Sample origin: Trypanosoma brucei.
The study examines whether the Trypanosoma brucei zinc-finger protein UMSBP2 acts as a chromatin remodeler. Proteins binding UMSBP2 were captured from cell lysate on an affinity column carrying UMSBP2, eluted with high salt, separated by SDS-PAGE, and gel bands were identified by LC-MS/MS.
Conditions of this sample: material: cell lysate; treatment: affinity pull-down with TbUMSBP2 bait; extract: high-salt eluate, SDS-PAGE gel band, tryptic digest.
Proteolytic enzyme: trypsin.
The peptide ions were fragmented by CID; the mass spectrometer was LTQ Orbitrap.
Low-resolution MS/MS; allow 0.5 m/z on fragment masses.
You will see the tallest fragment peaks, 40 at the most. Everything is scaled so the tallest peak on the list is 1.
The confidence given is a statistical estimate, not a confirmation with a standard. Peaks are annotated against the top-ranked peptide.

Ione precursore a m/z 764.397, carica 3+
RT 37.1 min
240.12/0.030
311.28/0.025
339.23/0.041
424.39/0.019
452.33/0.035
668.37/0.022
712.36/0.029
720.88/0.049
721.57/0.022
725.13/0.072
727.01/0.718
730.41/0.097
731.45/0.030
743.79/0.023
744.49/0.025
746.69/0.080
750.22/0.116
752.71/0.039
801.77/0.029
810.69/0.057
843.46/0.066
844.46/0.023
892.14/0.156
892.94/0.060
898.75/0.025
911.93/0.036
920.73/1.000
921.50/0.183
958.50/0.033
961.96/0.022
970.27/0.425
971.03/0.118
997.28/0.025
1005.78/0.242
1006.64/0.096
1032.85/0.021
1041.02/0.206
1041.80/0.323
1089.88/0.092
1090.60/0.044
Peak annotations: 452.33 [b5]; 712.36 [y6-H2O]; 725.13 [b14 2+]; 730.41 [y6]; 731.45 [y6 M+1]; 746.69 [y13 2+]; 810.69 [y14 2+]; 843.46 [y7]; 844.46 [y7 M+1]; 892.14 [y15 2+]; 920.73 [y16 2+]; 958.50 [y8]; 970.27 [y17 2+]; 1005.78 [y18 2+]; 1041.02 [y19 2+]; 1089.88 [y20 2+]
What it could be: {"IPAAVGYQPTLAEDLGQLQER and a sodium ion in place of a proton (+21.982 Da), position not fixed by the fragments": "probable, 90%"}
Source protein: ATP synthase subunit beta, mitochondrial (Tb427.03.1380, Q9GPE9)
Position in protein: 301-321